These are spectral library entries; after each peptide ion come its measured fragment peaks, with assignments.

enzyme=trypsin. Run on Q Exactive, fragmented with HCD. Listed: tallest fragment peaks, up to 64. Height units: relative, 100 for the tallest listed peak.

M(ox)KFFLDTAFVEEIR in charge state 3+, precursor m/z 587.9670
129.10 31
130.07 8
130.09 13
136.08 41
141.07 9
147.11 25
158.09 8 y(1)-NH3
159.08 51
159.09 17
175.12 45 y(1)
185.17 8
187.07 32
187.14 8
199.07 12
199.18 15
201.12 17 LD-CO internal
215.14 15 EI-CO internal
217.13 14
219.15 29
223.16 19
228.13 9
229.12 17 LD internal
233.16 10 FL-CO internal
235.11 10
243.13 8 EI internal
248.16 17
251.15 18
259.09 12 EE internal
261.16 7 FL internal
261.97 11
268.17 8
271.18 10 y(2)-NH3
276.14 9 b(2)
288.20 58 y(2)
316.11 12
395.23 15
417.25 23 y(3)
423.21 10 b(3)
441.72 10
476.74 8 b(8)-H2O²⁺
479.26 15
515.33 12
528.28 8 y(4)-H2O
543.30 16
546.29 100 y(4)
570.27 9 b(4)
626.42 12
644.37 11
645.36 83 y(5)
661.37 12
680.38 8
729.38 12
730.38 14
792.42 87 y(6)
798.39 12 b(6)
858.42 10
859.43 13
863.46 19 y(7)
881.42 10 b(7)-H2O
889.49 11
899.44 11 b(7)
964.51 8 y(8)
970.47 17 b(8)
988.47 19
Conf.: high